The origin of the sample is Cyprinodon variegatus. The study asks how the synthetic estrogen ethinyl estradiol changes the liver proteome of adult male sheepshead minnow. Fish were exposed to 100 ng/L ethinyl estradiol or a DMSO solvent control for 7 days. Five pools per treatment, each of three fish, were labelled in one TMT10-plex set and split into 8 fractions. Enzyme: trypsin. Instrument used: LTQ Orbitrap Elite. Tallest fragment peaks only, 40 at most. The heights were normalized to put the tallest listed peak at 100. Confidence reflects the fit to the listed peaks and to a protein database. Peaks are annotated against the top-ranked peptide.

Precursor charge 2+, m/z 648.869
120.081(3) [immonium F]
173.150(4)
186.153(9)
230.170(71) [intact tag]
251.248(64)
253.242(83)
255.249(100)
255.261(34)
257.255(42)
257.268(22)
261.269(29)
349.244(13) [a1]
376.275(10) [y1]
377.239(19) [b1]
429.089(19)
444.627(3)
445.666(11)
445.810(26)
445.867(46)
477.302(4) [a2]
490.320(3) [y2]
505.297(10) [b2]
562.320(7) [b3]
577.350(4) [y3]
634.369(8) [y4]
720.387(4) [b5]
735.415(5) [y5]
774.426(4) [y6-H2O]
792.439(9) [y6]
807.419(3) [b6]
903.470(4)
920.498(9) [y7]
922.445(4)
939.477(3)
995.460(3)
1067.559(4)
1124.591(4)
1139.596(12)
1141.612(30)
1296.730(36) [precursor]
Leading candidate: (tmt)-FQGTGSNK(tmt)
How sure: 0.99
PTMs: a TMT 6/10/11-plex tag on the N-terminus and a TMT 6/10/11-plex tag on K8 | Bonds covered: 7 of 7 | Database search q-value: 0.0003 | Observed mass: 1295.723 Da | Order not fixed by the main ion series: none